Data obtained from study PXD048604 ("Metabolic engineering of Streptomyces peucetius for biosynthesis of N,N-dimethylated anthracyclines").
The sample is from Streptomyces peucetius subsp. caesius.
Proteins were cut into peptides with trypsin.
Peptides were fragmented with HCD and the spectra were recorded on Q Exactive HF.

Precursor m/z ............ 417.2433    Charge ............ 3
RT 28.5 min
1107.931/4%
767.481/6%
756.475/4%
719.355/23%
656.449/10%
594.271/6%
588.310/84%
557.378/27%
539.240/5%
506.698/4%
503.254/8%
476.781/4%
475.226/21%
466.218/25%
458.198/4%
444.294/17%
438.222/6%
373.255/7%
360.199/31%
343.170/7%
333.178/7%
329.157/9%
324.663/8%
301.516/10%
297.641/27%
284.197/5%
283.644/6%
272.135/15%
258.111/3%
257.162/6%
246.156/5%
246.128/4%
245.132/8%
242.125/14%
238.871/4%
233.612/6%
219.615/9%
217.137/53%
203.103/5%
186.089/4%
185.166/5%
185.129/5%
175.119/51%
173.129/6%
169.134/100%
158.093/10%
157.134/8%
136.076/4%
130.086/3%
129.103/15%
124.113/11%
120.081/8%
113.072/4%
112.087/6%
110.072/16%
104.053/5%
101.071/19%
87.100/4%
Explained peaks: y1 at 175.119, y3 at 373.255, y4 at 444.294, y5 at 557.378, y6 at 656.449, b5 at 594.271, b5^2 at 297.641, y1-17 at 158.093, y2-17 at 257.162, y7-18 at 767.481, internal-VLA at 284.197, H immonium at 110.072, R-17 immonium at 112.087
Interpretation: RNGHEVLAVVR
Confidence: confident
PTMs: none; Formula: C53H92N20O15; Precursor error: +2.4 ppm; Precursor neutral mass: 1248.708 Da; Residues the ladder does not order: R1-E5
Probably co-isolated: LMLDNAR (2+), giving b2 at 245.132, y2 at 246.156, y3 at 360.199, y4 at 475.226, y5 at 588.310, y6 at 719.355